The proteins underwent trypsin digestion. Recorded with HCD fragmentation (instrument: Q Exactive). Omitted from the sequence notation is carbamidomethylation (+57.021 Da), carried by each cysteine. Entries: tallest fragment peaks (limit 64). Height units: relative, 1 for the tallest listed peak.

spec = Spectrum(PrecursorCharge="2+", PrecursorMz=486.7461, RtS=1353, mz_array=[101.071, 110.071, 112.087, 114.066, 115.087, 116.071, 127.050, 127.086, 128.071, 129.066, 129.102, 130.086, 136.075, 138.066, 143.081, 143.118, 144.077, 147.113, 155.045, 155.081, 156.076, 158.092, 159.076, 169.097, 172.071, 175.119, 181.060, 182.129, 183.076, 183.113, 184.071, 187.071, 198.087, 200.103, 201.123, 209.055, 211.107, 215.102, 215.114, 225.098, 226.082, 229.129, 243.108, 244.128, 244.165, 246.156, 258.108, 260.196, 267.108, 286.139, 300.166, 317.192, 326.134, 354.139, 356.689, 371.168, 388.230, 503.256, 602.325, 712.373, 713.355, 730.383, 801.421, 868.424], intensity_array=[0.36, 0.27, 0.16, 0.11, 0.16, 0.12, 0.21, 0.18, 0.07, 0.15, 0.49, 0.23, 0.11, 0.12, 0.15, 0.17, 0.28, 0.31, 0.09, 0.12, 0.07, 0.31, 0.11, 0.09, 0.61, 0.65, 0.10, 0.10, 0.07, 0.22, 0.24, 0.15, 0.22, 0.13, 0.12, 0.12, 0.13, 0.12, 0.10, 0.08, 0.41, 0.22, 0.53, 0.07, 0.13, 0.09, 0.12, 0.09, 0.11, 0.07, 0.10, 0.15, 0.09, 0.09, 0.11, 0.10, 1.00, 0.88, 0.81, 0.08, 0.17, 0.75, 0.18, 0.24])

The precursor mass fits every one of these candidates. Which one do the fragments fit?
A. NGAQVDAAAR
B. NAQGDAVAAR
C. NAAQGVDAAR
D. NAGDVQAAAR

NGAQVDAAAR, choice A. Matching b and y ions: 11 for A, 5 for B, 3 for C and 6 for D.

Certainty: 0.99
Annotation:
immonium Q 101.071
immonium R-NH3 112.087
int(AA-CO) 115.087
int(GA) 129.066
int(AA) 143.081
a2 144.077
b2-NH3 155.045
y1-NH3 158.092
int(DA-CO) 159.076
b2 172.071
y1 175.119
int(DA) 187.071
int(AQ) 200.103
int(VD) 215.102
a3 215.114
b3-H2O 225.098
b3-NH3 226.082
y2-NH3 229.129
b3 243.108
y2 246.156
int(DAA) 258.108
int(VDA) 286.139
y3-NH3 300.166
y3 317.192
b4-NH3 354.139
y7-H2O++ 356.689
b4 371.168
y4 388.230
y5 503.256
y6 602.325
y7-H2O 712.373
y7-NH3 713.355
y7 730.383
y8 801.421